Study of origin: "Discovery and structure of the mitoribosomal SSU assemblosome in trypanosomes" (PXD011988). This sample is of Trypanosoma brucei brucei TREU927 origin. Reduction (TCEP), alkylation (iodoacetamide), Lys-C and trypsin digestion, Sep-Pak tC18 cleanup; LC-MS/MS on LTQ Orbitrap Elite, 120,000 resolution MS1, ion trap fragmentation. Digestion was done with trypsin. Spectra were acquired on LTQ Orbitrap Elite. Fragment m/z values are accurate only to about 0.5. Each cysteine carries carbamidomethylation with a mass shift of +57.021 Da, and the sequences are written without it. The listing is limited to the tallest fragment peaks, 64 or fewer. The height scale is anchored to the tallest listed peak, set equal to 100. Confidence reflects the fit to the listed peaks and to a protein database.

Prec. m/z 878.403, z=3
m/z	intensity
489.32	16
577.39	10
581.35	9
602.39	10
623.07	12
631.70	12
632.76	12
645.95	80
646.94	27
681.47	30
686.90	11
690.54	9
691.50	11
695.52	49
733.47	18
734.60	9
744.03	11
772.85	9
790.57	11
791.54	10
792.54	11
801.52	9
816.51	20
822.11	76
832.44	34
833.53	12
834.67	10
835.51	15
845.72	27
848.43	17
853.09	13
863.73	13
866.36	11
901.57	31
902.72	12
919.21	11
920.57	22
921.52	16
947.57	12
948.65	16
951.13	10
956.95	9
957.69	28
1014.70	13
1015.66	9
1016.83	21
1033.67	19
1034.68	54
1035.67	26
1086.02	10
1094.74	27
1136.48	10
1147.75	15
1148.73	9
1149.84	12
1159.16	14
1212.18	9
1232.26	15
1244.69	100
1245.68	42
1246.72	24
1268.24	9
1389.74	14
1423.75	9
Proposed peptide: VAFQCDGTIMEVPISDVMIWQR with a potassium ion in place of a proton (+37.956 Da); the site is not settled - 90%
From protein: Uncharacterized protein (30M24.380, Q586P5)
Residues: 920-941
Protein's organism: Trypanosoma brucei
Observed mass: 2632.187 Da
What each peak is: y_3 = 489.32, y_4 = 602.39, y_10^2+ = 623.07, b_11^2+ = 645.95, b_12^2+ = 695.52, y_5 = 733.47, y_5 13C = 734.60, b_13^2+ = 744.03, y_6 = 832.44, y_6 13C = 833.53, b_16^2+ = 901.57, y_7 = 947.57, b_17^2+ = 951.13, y_17^2+ = 1014.70, y_8 = 1034.68, y_8 13C = 1035.67, y_18^2+ = 1094.74, y_9 = 1147.75, y_9 13C = 1148.73, y_20^2+ = 1232.26, y_10 = 1244.69, y_10 13C = 1245.68, b_12 = 1389.74